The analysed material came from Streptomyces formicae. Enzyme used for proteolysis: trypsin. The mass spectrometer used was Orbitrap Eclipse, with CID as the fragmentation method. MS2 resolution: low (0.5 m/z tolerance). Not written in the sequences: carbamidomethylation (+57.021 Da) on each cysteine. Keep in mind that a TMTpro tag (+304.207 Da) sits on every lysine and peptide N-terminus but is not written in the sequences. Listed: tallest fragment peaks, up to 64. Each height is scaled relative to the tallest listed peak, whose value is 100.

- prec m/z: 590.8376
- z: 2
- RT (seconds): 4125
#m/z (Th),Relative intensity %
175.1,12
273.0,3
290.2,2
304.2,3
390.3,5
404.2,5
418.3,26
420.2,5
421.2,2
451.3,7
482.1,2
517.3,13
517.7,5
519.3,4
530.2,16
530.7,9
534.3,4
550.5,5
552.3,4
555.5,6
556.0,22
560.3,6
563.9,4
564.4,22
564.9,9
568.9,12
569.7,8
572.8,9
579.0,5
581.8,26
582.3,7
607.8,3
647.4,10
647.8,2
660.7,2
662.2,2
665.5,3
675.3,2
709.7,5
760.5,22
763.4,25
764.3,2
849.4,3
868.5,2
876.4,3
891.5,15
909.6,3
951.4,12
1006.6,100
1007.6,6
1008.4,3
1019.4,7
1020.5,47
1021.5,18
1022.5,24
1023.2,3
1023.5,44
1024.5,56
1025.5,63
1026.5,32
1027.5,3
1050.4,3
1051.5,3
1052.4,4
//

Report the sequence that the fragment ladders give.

Precursor neutral mass is 1179.661 Da (m/z 590.8376, charge state 2+).

In the y series, reading runs from the C-terminus and begins at water plus a proton (19.018):
y1 175.1: +156.1 = R
y2 290.2: +115.1 = D
y3 421.2: +131.0 = M
y4 534.3: +113.1 = L/I
y6 763.4: +229.1 = a gap that could be D + N, or Q + T
Taking the last y ion from MH+ leaves 417.3 = L/I with the terminal +304.21

b ions, from the N-terminus, starting at a proton (1.007):
b1 418.3: +417.3 = L/I with the terminal +304.21
b2 519.3: +101.0 = T
b3 647.4: +128.1 = Q
b4 760.5: +113.1 = L/I
b5 891.5: +131.0 = M
b6 1006.6: +115.1 = D
How far from the last b ion to MH+ minus water? 156.1 = R

With a calculated mass of 1179.661 Da, ITQLMDR is the matched peptide. The masses do not tell L from I, so that choice is not read from the ladders.

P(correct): 0.99
Fragment assignments:
175.1,y1
273.0,y2-NH3
290.2,y2
390.3,a1
404.2,y3-NH3
418.3,b1
421.2,y3
517.3,y4-NH3
519.3,b2
534.3,y4
581.8,p-H2O²⁺
647.4,b3
760.5,b4
763.4,y6
764.3,y6+i
891.5,b5
1006.6,b6
1007.6,b6+i